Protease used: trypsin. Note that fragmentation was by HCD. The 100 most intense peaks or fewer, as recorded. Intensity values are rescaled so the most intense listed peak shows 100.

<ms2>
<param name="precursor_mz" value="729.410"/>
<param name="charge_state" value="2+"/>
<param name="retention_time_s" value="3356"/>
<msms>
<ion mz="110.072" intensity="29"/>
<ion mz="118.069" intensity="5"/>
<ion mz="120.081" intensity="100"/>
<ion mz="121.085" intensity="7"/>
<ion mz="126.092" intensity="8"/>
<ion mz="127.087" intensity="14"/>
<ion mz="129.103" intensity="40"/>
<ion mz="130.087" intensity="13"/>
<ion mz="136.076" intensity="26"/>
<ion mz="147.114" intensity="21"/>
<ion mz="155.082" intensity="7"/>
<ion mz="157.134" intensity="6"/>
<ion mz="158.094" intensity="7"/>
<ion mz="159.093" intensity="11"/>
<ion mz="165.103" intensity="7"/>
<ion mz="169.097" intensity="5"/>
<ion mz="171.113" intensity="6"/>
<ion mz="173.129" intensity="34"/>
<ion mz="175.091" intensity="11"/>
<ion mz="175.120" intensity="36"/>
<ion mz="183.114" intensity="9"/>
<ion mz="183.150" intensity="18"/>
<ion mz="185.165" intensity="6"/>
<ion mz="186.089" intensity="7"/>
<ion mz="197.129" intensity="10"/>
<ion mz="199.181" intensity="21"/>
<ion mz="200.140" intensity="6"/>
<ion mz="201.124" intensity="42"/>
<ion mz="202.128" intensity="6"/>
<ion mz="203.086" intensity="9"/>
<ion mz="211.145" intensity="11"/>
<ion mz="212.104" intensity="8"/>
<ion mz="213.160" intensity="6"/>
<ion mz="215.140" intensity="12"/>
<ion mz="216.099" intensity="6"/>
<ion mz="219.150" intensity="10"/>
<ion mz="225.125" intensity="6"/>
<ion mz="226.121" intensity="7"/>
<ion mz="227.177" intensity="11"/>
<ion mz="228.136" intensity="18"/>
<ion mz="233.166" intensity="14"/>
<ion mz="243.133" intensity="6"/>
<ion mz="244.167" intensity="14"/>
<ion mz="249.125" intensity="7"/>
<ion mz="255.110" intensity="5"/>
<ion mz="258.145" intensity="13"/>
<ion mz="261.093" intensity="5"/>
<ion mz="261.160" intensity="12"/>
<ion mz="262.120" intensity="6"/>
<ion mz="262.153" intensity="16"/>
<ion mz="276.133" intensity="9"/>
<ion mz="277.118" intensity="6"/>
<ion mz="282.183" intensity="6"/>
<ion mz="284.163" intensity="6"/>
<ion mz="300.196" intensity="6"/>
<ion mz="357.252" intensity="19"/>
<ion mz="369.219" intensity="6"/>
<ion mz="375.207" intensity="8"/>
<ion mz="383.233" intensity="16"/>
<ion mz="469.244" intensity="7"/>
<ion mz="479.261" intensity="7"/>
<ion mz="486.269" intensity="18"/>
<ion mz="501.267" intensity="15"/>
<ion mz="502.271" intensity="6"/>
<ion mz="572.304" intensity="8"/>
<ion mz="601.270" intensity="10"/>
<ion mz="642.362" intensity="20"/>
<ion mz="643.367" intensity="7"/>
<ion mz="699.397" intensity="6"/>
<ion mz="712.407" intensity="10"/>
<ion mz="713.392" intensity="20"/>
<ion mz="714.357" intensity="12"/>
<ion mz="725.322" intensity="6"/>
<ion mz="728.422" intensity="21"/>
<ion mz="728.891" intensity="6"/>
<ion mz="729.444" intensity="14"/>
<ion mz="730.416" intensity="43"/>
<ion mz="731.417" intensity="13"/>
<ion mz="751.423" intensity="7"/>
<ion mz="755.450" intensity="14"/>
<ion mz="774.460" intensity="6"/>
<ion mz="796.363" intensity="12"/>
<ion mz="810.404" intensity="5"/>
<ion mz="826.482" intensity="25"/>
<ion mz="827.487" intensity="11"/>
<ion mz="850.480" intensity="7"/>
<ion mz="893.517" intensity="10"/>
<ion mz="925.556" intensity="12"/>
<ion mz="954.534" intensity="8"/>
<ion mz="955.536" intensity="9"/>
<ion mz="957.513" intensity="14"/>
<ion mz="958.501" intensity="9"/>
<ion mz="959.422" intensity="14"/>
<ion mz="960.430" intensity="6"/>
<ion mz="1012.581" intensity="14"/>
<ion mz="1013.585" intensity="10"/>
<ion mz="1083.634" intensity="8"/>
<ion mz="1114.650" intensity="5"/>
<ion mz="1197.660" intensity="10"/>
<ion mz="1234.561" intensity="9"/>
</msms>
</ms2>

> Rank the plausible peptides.
#1 IFNASVALGVPVDR (prob. 0.99)

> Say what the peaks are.
175.120 -> y1; 486.269 -> y4; 642.362 -> y6; 755.450 -> y7; 826.482 -> y8; 925.556 -> y9; 1012.581 -> y10; 1083.634 -> y11; 1197.660 -> y12; 261.160 -> b2; 375.207 -> b3; 158.094 -> y1-NH3; 469.244 -> y4-NH3; 369.219 -> y7-H2O²⁺; 954.534 -> b10-H2O; 955.536 -> b10-NH3; 233.166 -> a2; 258.145 -> internal ASV; 120.081 -> imm. F; 121.085 -> imm. F M+1; 643.367 -> y6 M+1; 827.487 -> y8 M+1; 1013.585 -> y10 M+1

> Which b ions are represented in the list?
b2 and b3.